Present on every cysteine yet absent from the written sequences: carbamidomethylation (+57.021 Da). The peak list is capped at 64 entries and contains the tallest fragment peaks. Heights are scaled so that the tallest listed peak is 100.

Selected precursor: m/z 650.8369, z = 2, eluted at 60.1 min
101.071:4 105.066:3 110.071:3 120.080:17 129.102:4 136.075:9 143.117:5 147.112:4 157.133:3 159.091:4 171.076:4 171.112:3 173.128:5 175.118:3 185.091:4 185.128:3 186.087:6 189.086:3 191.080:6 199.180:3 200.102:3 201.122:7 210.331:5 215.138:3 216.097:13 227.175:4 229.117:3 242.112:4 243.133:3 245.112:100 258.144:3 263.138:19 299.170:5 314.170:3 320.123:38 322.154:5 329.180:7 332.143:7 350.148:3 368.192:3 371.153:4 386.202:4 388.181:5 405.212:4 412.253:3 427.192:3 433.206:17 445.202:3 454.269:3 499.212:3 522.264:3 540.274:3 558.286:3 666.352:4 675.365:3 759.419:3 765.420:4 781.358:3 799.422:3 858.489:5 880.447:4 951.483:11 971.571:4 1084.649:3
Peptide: STAQGLIGALGSPE [firm]
Calculated monoisotopic mass: 1299.6670 Da
Mass error: -6.0 ppm
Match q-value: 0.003
Protein: Major vault protein (LOC116290889, A0A6P8HMK9)
Neutral mass: 1299.659 Da
Residues the ladder does not order: S1-T2, A3-Q4, I7-A9, L10-G11, P13-E14
Fragment ions: 245.112 y2; 332.143 y3; 189.086 b2; 388.181 b4; 445.202 b5; 558.286 b6; 799.422 b9; 171.076 b2-H2O; 242.112 b3-H2O; 371.153 b4-NH3; 427.192 b5-H2O; 540.274 b6-H2O; 258.144 internal LGS; 299.170 internal QGL; 329.180 internal ALGS; 412.253 internal QGLI; 101.071 Q immonium

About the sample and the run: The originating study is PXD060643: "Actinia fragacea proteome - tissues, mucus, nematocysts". The sample comes from Actinia fragacea. The digestion used trypsin. The fragmentation method was HCD, and the measurements were made on Q Exactive HF.